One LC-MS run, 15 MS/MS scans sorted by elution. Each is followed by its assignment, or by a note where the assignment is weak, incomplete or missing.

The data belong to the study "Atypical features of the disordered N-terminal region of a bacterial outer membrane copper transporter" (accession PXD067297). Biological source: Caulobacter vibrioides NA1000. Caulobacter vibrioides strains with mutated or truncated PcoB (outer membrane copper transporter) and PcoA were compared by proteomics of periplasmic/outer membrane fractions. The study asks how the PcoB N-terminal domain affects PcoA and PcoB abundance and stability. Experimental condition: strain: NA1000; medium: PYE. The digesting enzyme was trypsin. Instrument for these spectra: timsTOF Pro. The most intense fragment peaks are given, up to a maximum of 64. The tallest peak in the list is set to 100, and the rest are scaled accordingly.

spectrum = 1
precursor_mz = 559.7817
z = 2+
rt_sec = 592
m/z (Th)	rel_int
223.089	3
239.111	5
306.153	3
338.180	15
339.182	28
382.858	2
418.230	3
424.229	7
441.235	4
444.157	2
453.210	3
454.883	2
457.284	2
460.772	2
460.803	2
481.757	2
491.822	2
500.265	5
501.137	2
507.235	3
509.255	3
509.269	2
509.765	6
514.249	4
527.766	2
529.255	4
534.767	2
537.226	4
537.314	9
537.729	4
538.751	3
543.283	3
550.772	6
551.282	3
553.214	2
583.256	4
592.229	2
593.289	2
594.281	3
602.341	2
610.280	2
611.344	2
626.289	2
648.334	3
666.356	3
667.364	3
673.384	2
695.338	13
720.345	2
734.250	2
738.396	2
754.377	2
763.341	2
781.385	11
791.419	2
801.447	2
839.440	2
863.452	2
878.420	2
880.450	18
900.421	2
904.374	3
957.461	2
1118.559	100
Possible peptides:
1. THK(+57.02)IEDYR	strong, 90%
Modifications: carbamidomethylation on K3
Monoisotopic mass: 1117.5516 Da
Labelled peaks:
- b(2), 239.111
- y(2), 338.180
- b(3), 424.229
- y(3), 453.210
- y(7)^2+, 509.255
- b(4), 537.314
- precursor-18^2+, 550.772
- b(5)-18, 648.334
- b(5), 666.356
- y(5), 695.338
- b(6), 781.385
- y(6), 880.450
- precursor, 1118.559

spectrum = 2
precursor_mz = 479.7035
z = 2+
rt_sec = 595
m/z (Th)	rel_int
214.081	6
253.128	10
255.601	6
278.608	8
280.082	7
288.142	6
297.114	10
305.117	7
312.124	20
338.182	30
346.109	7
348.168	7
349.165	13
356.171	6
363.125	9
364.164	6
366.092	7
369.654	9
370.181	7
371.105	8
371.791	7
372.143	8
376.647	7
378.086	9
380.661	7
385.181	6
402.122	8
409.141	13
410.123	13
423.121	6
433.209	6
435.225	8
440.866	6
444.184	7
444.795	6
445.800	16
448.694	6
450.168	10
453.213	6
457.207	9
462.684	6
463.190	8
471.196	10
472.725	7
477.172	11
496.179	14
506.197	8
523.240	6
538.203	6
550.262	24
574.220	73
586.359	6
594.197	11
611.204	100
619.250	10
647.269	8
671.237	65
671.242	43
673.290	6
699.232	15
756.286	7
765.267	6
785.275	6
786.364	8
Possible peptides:
1. AQANPDYR with an aluminium ion in place of three protons (+23.958 Da); the site is not settled	strong, 90%
Labelled peaks:
- b(3)-18, 253.128
- y(4)-18^2+, 278.608
- y(2), 338.182
- b(4), 385.181
- y(7)^2+, 444.184
- y(3), 477.172
- y(4), 574.220
- y(5)-17, 671.237

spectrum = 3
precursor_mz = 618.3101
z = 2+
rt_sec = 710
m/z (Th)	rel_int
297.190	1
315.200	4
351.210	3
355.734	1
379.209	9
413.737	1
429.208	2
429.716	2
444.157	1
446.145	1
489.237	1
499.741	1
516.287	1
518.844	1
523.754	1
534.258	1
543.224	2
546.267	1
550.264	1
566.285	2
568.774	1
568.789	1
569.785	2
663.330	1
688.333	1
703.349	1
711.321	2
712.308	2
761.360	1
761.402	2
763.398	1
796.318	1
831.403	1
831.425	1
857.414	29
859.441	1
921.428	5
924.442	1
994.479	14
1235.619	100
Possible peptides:
1. VAAHPGEVC(+57.02)PAK	very strong, 99%
Modifications: carbamidomethylation on C9
Monoisotopic mass: 1234.6128 Da
Specificity: one end was not made by the enzyme
Labelled peaks:
- y(3)-18, 297.190
- y(3), 315.200
- b(4), 379.209
- y(8)^2+, 429.208
- y(9)-17^2+, 489.237
- internal PGEVC(+57.02), 543.224
- y(11)^2+, 568.774
- y(6), 703.349
- b(8), 761.402
- y(8), 857.414
- b(9), 921.428
- y(9), 994.479
- precursor, 1235.619

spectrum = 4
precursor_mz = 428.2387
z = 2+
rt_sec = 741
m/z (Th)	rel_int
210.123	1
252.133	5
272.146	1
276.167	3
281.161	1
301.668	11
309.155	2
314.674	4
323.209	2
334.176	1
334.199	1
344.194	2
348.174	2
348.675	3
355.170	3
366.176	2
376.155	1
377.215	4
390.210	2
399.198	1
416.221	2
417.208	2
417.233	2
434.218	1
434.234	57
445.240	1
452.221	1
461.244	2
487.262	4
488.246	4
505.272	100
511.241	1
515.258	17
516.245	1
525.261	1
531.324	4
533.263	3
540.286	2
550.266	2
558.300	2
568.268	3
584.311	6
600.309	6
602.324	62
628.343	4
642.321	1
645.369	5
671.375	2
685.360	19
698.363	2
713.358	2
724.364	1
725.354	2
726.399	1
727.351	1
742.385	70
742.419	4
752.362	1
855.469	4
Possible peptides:
1. LGT(-18.01)PAGTTR	strong, 90%
Modifications: dehydration on T3
Monoisotopic mass: 854.4610 Da
Labelled peaks:
- internal T(-18.01)PA, 252.133
- y(2), 276.167
- y(6)^2+, 301.668
- internal GT(-18.01)PA, 309.155
- y(7)-18^2+, 334.176
- y(3), 377.215
- y(4)-18, 416.221
- y(4)-17, 417.208
- y(4), 434.234
- b(6)-18, 461.244
- y(5)-18, 487.262
- y(5)-17, 488.246
- y(5), 505.272
- y(6)-18, 584.311
- y(6), 602.324
- y(7), 685.360
- y(8)-17, 725.354
- y(8), 742.385
- precursor, 855.469

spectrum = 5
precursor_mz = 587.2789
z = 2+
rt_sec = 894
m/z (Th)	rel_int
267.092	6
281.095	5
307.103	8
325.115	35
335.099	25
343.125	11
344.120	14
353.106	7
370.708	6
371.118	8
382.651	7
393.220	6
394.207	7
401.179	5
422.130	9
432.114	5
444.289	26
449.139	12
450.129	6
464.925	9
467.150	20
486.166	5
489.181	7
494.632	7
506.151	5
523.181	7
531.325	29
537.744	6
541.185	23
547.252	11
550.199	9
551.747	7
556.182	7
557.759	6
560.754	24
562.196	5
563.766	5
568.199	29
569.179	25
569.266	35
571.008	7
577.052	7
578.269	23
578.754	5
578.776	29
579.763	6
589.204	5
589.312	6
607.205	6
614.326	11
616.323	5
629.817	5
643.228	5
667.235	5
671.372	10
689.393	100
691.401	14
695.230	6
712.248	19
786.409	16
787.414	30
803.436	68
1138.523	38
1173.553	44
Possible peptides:
1. ED(-18.01)GSNTGSGLVR	very weak, 15%
2. EDGS(-18.01)NTGSGLVR	very weak, 15%
3. E(-18.01)DGSNTGSGLVR	very weak, 10%
4. another sequence or form	weak, 60%
The peaks do not settle the modification site.
Labelled peaks, taking the likeliest candidate:
- a(4), 343.125
- b(4)-18, 353.106
- b(4), 371.118
- y(8)-18^2+, 393.220
- y(4), 444.289
- b(5)-18, 467.150
- y(5), 531.325
- b(6)-18, 568.199
- b(6)-17, 569.179
- precursor-18^2+, 578.269
- precursor-18^2+ isotope, 578.776
- b(7), 643.228
- y(7)-18, 671.372
- y(7), 689.393
- b(8)-18, 712.248
- y(8)-17, 786.409
- y(8), 803.436
- precursor, 1173.553

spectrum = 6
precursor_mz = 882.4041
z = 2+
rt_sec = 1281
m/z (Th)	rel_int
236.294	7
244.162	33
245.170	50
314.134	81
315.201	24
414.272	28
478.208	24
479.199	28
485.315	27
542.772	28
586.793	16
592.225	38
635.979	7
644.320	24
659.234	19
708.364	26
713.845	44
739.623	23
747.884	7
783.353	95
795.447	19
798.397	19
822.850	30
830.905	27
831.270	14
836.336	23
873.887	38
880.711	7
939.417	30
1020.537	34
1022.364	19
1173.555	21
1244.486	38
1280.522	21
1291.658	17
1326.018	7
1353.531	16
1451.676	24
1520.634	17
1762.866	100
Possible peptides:
1. TPDYDADDEKEAVAPK	very strong, 99%
Modifications: none
Monoisotopic mass: 1762.7897 Da
Specificity: one end was not made by the enzyme
Labelled peaks:
- y(2), 244.162
- b(3), 314.134
- y(3), 315.201
- y(4), 414.272
- y(5), 485.315
- y(10)-17^2+, 542.772
- y(11)^2+, 586.793
- b(5), 592.225
- y(14)^2+, 783.353
- precursor-17^2+, 873.887
- b(9), 1022.364
- b(14), 1520.634

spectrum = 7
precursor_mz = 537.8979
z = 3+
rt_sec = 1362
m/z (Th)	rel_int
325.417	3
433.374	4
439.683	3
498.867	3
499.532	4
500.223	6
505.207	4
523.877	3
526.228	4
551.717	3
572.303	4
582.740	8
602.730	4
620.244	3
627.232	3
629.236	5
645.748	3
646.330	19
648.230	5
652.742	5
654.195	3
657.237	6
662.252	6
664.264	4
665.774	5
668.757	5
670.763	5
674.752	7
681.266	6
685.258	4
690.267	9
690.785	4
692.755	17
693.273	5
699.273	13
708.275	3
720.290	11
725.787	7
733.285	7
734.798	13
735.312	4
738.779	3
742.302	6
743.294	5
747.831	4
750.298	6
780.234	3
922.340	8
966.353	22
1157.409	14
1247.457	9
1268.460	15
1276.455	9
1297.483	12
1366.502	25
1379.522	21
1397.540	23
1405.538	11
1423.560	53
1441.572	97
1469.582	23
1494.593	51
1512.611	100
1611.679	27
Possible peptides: no reliable match

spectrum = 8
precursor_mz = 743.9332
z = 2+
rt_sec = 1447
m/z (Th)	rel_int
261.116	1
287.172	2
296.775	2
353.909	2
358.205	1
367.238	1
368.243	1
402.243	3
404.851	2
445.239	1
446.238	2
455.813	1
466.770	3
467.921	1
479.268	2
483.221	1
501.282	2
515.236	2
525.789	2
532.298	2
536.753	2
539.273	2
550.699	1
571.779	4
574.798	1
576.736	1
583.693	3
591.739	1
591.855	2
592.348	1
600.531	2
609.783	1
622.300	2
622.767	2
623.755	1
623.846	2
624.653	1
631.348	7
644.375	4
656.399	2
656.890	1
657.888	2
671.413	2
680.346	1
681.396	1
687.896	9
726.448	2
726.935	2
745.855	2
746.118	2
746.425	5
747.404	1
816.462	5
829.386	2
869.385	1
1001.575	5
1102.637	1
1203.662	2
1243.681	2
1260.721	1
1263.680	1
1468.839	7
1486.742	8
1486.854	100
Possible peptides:
1. ILGTTK(+57.02)ATIEQVR	weak, 40%
2. another sequence or form	weak, 60%
Labelled peaks:
- b(4)-18, 367.238
- y(3), 402.243
- y(8)^2+, 501.282
- y(5), 644.375
- b(12)^2+, 656.890
- b(6), 671.413
- y(7), 816.462
- y(8), 1001.575
- y(9), 1102.637
- y(10), 1203.662
- y(11)-17, 1243.681

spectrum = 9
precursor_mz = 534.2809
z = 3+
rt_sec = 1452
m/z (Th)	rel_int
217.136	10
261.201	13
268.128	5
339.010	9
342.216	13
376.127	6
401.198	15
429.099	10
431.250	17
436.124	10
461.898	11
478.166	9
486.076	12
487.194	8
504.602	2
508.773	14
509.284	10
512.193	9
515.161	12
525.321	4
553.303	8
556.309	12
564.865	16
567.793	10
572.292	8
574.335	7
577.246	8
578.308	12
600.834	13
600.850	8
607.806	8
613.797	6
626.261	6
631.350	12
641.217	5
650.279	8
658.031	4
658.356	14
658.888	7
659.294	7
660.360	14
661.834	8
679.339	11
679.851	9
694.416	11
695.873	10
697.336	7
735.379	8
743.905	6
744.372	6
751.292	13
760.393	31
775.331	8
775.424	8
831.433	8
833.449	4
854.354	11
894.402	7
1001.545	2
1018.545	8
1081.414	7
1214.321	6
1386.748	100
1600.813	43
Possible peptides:
1. DVADAIK(+57.02)AEGGKVDR	moderate, 75%
2. another sequence or form	very weak, 25%
Labelled peaks:
- b(3)-18, 268.128
- internal GGKV, 342.216
- y(9)^2+, 508.773
- y(5)-18, 556.309
- y(5), 574.335
- y(11)^2+, 600.834
- y(6), 631.350
- y(12)^2+, 658.356
- y(7), 760.393
- y(8), 831.433
- y(13), 1386.748

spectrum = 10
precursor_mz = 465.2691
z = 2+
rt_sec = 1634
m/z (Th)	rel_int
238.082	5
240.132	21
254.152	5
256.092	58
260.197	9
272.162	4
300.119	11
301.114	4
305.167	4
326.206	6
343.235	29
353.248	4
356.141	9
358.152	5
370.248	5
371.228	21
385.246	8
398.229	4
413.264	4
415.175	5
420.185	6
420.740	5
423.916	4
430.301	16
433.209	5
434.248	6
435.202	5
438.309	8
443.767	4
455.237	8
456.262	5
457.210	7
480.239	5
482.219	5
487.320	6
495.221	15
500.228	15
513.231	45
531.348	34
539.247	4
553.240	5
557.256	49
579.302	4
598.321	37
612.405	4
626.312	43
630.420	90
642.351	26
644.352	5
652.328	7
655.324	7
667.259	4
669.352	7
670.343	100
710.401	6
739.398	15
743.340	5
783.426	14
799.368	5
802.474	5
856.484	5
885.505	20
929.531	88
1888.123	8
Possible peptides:
1. TTD(-18.01)VTGIIK	weak, 40%
2. T(-18.01)TDVTGIIK	very weak, 25%
3. TT(-18.01)DVTGIIK	very weak, 25%
The peaks do not settle the modification site.
Labelled peaks, taking the likeliest candidate:
- y(2), 260.197
- internal TGI, 272.162
- b(3), 300.119
- internal VTGI, 371.228
- internal TGII, 385.246
- y(4), 430.301
- precursor-18^2+, 456.262
- b(5)-18, 482.219
- b(5), 500.228
- y(5), 531.348
- b(6)-18, 539.247
- b(6), 557.256
- y(6)-18, 612.405
- y(6), 630.420
- b(7)-18, 652.328
- b(7), 670.343
- y(7)-17, 710.401
- b(8), 783.426
- precursor, 929.531

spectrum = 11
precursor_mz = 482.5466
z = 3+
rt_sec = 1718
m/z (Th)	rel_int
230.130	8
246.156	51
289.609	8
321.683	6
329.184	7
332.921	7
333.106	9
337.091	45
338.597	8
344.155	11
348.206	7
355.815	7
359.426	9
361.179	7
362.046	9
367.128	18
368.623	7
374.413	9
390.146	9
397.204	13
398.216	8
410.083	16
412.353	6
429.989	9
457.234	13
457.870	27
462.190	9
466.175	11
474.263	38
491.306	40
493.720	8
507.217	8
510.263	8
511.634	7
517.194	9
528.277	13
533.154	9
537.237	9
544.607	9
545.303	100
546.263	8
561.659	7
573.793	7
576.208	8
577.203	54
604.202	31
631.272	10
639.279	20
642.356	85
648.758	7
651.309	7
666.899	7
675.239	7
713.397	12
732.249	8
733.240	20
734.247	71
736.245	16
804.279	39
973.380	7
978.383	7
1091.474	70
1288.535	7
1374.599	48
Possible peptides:
1. APADPVEAPAIDAR and an iron(III) ion in place of three protons (+52.911 Da), position not fixed by the fragments	strong, 90%
Labelled peaks:
- y(2), 246.156
- y(6)^2+, 321.683
- y(3)-17, 344.155
- y(3), 361.179
- y(4)-17, 457.234
- y(4), 474.263
- y(5)-17, 528.277
- internal PAD(+52.91)PV, 533.154
- y(5), 545.303
- b(6), 604.202
- y(12)^2+, 639.279
- y(6), 642.356
- y(7), 713.397
- b(7), 733.240
- b(8), 804.279
- y(13), 1374.599

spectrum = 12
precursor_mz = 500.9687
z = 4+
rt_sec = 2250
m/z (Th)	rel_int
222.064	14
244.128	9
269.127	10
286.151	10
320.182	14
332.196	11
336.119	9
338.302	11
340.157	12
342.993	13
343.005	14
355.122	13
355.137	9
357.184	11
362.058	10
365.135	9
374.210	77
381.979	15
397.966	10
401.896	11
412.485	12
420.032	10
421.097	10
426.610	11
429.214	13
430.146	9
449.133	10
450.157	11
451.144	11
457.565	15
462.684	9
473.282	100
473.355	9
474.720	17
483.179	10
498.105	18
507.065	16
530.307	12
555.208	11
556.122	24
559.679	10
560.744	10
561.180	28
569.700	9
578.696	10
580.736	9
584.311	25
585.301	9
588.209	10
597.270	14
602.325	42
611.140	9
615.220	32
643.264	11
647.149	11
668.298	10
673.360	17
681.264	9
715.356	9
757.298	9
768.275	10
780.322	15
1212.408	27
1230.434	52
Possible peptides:
1. QQDQLIDYDGVAEVAQR with an iron(III) ion in place of three protons (+52.911 Da); the site is not settled	weak, 40%
2. another sequence or form	weak, 60%
Labelled peaks:
- y(2)-17, 286.151
- internal YDG, 336.119
- b(3)-17, 355.122
- y(3)-17, 357.184
- y(3), 374.210
- y(4), 473.282
- b(4)-17, 483.179
- y(5)-18, 584.311
- y(5)-17, 585.301
- y(5), 602.325
- y(6), 673.360
- b(10)-17, 1212.408

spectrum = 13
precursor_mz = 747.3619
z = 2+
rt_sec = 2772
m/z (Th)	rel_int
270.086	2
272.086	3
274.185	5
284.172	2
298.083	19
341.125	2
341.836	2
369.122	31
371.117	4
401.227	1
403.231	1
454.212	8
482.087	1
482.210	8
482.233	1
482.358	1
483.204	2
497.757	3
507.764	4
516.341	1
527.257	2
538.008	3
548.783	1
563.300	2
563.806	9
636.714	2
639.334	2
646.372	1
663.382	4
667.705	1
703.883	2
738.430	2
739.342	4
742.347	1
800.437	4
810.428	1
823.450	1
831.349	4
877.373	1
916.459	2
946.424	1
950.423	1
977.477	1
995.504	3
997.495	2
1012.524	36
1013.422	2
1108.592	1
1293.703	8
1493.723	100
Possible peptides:
1. C(+39.99)GPALPDHFLEVR	moderate, 75%
2. another sequence or form	very weak, 25%
Labelled peaks:
- a(3), 270.086
- y(2), 274.185
- b(3), 298.083
- b(4), 369.122
- y(3), 403.231
- a(5), 454.212
- b(5), 482.210
- y(8)-18^2+, 497.757
- y(9)^2+, 563.300
- y(5), 663.382
- internal PDHFLE, 739.342
- y(6), 800.437
- b(8), 831.349
- y(8)-17, 995.504
- y(8), 1012.524
- y(9)-17, 1108.592
- y(11), 1293.703
- precursor, 1493.723

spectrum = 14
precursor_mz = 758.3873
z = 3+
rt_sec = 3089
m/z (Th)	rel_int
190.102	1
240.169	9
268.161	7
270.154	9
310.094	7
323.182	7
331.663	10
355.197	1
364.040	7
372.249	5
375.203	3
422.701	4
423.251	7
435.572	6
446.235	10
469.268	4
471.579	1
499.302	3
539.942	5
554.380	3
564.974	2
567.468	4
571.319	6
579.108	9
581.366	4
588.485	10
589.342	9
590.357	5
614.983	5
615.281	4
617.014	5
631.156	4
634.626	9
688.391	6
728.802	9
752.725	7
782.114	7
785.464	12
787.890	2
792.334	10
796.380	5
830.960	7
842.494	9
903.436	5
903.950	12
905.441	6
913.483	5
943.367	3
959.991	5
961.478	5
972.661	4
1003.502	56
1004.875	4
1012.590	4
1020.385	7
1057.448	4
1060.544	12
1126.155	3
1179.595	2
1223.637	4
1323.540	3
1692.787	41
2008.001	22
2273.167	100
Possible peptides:
1. (+57.02)-PLSIITNTFAGNPLDRDSER	very weak, 30%
2. another sequence or form	moderate, 70%
Labelled peaks:
- a(2), 240.169
- b(2), 268.161
- y(5)^2+, 331.663
- b(3), 355.197
- b(5), 581.366
- precursor-17^3+, 752.725
- y(14)^2+, 796.380
- y(16)^2+, 903.436
- y(17)^2+, 959.991
- y(18)^2+, 1003.502
- y(15), 1692.787

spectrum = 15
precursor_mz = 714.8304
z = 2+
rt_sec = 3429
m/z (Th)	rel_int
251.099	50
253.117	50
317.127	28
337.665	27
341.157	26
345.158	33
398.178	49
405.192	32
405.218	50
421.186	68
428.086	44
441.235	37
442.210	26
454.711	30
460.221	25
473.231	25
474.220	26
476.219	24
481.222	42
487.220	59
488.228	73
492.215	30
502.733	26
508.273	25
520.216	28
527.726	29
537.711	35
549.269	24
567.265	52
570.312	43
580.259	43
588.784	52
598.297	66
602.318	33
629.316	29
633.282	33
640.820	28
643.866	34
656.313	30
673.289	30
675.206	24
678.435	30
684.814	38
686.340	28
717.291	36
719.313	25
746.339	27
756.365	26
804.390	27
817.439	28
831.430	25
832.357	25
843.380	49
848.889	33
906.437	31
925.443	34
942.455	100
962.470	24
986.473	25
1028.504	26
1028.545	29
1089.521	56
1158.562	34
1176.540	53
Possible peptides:
1. VGPWGTSAWFSYA	moderate, 65%
2. another sequence or form	very weak, 35%
Labelled peaks:
- y(2), 253.117
- y(4), 487.220
- b(6), 598.297
- y(5), 673.289
- b(8), 756.365
- b(9), 942.455
- b(10), 1089.521
- b(11), 1176.540